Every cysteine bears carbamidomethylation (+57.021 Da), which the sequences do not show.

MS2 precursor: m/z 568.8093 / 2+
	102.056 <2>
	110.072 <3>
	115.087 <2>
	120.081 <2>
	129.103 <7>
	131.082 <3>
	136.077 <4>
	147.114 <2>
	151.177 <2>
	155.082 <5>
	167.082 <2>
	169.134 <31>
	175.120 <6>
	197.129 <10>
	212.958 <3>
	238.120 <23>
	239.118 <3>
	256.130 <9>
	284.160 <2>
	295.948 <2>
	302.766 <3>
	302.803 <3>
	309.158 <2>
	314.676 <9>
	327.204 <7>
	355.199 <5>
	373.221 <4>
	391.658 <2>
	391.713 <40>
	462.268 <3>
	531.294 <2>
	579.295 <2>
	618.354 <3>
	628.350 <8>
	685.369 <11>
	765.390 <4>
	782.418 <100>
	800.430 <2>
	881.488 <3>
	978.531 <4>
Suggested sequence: ASPVPGPGTPTR
Estimated confidence: 99%
Could also be: none found
Calculated mass: 1135.5986 Da | Explained intensity: 84% | Bond coverage: 8 of 11
Annotation:
	102.056 <2> "?"
	110.072 <3> "?"
	115.087 <2> "?"
	120.081 <2> "?"
	129.103 <7> "?"
	131.082 <3> "a2"
	136.077 <4> "?"
	147.114 <2> "?"
	151.177 <2> "?"
	155.082 <5> "int. PG"
	167.082 <2> "?"
	169.134 <31> "int. PV-CO"
	175.120 <6> "y1"
	197.129 <10> "int. PV"
	212.958 <3> "?"
	238.120 <23> "b3-H2O"
	239.118 <3> "?"
	256.130 <9> "b3"
	284.160 <2> "int. SPV"
	295.948 <2> "?"
	302.766 <3> "?"
	302.803 <3> "?"
	309.158 <2> "int. PGPG"
	314.676 <9> "y6^2"
	327.204 <7> "a4"
	355.199 <5> "b4"
	373.221 <4> "y3"
	391.658 <2> "?"
	391.713 <40> "y8^2"
	462.268 <3> "?"
	531.294 <2> "y5"
	579.295 <2> "?"
	618.354 <3> "?"
	628.350 <8> "y6"
	685.369 <11> "y7"
	765.390 <4> "y8-NH3"
	782.418 <100> "y8"
	800.430 <2> "?"
	881.488 <3> "y9"
	978.531 <4> "y10"

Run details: Organisms in this study: Mus musculus and Rattus norvegicus. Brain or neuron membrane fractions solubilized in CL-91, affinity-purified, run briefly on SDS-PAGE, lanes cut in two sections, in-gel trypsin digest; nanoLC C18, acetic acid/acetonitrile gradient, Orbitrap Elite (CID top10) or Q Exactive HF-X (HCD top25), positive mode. Proteolytic enzyme: trypsin. The fragments were produced by HCD.